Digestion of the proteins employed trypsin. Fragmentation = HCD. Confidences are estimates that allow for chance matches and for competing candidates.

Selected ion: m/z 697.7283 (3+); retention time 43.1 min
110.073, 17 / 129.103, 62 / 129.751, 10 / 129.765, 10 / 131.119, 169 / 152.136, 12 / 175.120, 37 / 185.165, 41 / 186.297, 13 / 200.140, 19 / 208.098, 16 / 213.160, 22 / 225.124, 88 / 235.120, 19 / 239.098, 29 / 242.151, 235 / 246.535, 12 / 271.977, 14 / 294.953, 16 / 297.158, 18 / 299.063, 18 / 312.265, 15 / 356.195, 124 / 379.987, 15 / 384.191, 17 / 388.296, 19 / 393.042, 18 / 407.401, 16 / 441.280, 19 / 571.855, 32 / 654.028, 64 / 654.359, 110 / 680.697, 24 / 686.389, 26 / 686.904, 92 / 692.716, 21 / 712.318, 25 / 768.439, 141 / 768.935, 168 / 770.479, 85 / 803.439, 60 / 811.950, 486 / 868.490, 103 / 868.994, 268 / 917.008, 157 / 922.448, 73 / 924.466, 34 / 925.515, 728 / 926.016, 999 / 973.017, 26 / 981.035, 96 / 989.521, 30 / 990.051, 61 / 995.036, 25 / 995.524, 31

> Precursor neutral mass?
Multiplying (m/z − 1.00728) by 3 gives a neutral mass of 2090.163 Da.

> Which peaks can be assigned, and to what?
175.120 = y1+ +R; 571.855 = y9++; 686.904 = y11++ +TE; 768.439 = y12++ +Y; 811.950 = y13++ +S; 868.490 = y14++ +L; 925.515 = y15++ +N; 242.151 = b2+ +LQ; 356.195 = b3+ +N; 803.439 = y13-NH3++; 917.008 = y15-NH3++; 981.035 = y16-NH3++; 225.124 = b2-NH3+; 768.935 = y12++ isotope; 926.016 = y15++ isotope

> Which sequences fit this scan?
{"LQNLSYTEILKIRQSER": "confident, 99%"}

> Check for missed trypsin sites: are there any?
The enzyme failed to cut after K11 and R13, giving a count of 2.

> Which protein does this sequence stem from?
Engulfment and cell motility protein 1 (ELMO1, Q92556), residues 506 to 522.

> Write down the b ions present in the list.
b2 and b3.

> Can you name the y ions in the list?
y1, y9, y11, y12, y13, y14 and y15.